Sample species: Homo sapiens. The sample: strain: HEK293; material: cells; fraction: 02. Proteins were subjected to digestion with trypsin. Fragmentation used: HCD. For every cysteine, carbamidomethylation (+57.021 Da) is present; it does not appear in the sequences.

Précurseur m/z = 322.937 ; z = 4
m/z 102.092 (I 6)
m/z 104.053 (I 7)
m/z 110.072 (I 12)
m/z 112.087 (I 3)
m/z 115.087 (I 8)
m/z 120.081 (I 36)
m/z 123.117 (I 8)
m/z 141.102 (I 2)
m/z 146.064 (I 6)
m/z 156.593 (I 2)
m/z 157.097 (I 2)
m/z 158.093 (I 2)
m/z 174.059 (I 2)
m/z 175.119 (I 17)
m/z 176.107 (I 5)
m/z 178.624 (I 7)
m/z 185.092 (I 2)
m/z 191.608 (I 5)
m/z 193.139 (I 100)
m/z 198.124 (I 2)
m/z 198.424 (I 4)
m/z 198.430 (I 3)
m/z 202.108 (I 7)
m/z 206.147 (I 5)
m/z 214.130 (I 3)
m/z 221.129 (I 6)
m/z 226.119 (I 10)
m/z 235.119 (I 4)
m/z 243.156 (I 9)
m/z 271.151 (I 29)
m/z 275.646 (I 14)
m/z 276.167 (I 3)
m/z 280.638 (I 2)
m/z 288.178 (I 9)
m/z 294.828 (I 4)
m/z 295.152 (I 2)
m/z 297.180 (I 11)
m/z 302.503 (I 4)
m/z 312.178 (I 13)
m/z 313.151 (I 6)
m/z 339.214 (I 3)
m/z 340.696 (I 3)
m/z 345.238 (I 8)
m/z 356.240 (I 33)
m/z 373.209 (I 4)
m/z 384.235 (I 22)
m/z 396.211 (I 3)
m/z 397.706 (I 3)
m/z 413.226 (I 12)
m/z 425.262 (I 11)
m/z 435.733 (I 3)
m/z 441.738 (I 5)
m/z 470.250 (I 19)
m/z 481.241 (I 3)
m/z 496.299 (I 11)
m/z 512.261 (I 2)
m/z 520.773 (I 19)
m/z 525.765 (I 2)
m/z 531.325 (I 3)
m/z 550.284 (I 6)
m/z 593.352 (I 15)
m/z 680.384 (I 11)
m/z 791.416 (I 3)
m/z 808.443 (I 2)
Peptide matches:
- RGGIPQSPALHR (confidence 0.99)
Modified residues: none | Calculated mass: 1287.7160 Da | Intensity explained: 39% | Backbone bonds with an ion: 10 of 11 | Precursor neutral mass: 1287.719 Da | Order taken from the database: R1-G2
Fragment annotation:
110.072 → imm(H)
112.087 → imm(R-NH3)
156.593 → y(2)++
158.093 → y(1)-NH3+
175.119 → y(1)+
214.130 → b(2)+
243.156 → a(3)+
271.151 → b(3)+
295.152 → y(2)-NH3+
297.180 → y(5)++
302.503 → y(8)+++
312.178 → y(2)+
313.151 → int(PQS)
340.696 → y(6)++
356.240 → a(4)+
384.235 → b(4)+
396.211 → y(7)-NH3++
425.262 → y(3)+
481.241 → int(PQSPA)
496.299 → y(4)+
593.352 → y(5)+
680.384 → y(6)+
791.416 → y(7)-NH3+
808.443 → y(7)+